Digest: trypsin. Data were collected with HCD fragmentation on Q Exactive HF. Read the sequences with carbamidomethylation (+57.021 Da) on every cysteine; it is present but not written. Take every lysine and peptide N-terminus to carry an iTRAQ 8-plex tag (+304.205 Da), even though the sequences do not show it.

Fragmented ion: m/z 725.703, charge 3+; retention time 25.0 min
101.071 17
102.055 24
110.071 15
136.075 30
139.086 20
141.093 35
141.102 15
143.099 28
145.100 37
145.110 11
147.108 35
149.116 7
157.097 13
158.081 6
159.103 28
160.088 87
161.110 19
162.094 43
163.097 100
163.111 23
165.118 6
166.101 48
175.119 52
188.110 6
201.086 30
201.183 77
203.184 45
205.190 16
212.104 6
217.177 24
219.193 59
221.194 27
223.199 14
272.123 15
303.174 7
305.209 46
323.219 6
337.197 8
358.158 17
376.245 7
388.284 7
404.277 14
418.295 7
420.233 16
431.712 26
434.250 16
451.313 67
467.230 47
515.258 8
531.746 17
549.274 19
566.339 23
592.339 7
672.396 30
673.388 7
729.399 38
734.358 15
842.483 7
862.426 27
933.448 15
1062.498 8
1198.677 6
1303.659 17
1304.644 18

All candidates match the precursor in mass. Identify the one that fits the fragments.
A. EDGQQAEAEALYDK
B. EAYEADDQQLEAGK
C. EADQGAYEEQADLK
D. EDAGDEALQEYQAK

Answer: A
How many b and y ions match? 9 for A, 2 for B, 2 for C and 4 for D.

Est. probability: 99%
What each peak is: y1 at 451.313, y2 at 566.339, y3 at 729.399, y4 at 842.483, b1 at 434.250, b2 at 549.274, b4 at 734.358, b6 at 933.448, b7 at 1062.498, imm Q at 101.071, imm E at 102.055, imm Y at 136.075, intact tag at 305.209